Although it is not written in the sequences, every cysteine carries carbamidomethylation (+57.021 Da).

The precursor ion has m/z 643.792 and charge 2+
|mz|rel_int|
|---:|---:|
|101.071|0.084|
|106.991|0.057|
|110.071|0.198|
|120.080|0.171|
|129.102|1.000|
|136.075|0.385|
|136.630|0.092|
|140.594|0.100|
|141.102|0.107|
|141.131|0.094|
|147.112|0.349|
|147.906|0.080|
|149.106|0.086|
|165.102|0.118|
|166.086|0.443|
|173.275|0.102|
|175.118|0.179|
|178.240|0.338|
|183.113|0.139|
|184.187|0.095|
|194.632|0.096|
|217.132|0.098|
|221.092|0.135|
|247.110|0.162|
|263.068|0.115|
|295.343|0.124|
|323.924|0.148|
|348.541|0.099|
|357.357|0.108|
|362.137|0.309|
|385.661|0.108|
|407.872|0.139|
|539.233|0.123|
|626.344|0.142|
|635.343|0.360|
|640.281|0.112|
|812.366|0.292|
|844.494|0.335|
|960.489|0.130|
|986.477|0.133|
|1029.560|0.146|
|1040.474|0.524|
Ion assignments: 147.112: y1+ | 539.233: y4+ | 640.281: y5+ | 812.366: y7+ | 1040.474: y9+ | 247.110: b2+ | 362.137: b3+ | 129.102: y1-H2O+ | 183.113: b2-CH4SO+
Candidates, best first:
- VM[Oxidation]DLTATTMCK, almost certain, 99%
Chemical formula: C51H91N13O19S3; Matched intensity: 37%; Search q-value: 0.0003; Protein match: Uridylate kinase (pyrH, A0A2D3LJI7); Measured neutral mass: 1285.569 Da

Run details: Origin (species): Prevotella intermedia ATCC 25611 = DSM 20706. Sample conditions: strain: ATCC 25611; medium: brain-heart infusion and tryptic soy broth with hemin, vitamin K and cysteine; time: 24 h growth. Digestion enzyme: trypsin. Run on Orbitrap Fusion Lumos, fragmented with HCD.